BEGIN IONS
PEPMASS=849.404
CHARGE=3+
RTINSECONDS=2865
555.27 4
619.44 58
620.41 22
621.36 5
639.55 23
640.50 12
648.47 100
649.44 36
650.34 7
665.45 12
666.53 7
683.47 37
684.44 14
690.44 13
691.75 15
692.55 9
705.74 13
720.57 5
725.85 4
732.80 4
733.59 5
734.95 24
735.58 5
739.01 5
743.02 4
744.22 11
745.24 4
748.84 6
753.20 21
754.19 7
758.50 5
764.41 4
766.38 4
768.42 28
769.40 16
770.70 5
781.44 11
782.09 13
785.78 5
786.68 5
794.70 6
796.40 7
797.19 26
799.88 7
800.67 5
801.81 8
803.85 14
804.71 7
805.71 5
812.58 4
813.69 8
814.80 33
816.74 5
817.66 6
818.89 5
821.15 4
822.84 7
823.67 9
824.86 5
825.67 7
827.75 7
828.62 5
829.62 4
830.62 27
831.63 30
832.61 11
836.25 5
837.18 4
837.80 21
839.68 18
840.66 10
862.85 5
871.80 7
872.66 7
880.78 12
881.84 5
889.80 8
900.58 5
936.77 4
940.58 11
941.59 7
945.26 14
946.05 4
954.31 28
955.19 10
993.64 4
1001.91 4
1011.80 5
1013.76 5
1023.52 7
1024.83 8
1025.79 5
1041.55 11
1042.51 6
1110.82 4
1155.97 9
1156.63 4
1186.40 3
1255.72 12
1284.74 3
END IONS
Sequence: ETAAAHQ[Deamidated]ASSSPPIDAATAEPYGFR
Match confidence: weak, 45%
Competing matches: ETAAAHQASSSPPIDAATAEPYGFR as its M+1 isotope (very weak, 20%)
The extra dalton could be deamidation or an isotope peak.
Observed mass: 2545.190 Da
Identified fragments, taking the likeliest candidate: y6+ or b16++ 768.42, y5+ 639.55, y14++ 753.20, y7+ 839.68, y5+ iso1 640.50, b8+ 781.44, y8+ 940.58, y7+ iso1 840.66, y8+ iso1 941.59, y9+ 1011.80

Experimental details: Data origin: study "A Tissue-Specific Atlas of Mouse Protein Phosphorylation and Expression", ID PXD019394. Source organism: Mus musculus. The sample: run type: fraction series; material: brain; extract: whole proteome, in-gel tryptic digest; fraction: 3. The proteins had been digested by trypsin. Measured on LTQ Orbitrap (CID). Fragment m/z values are accurate only to about 0.5.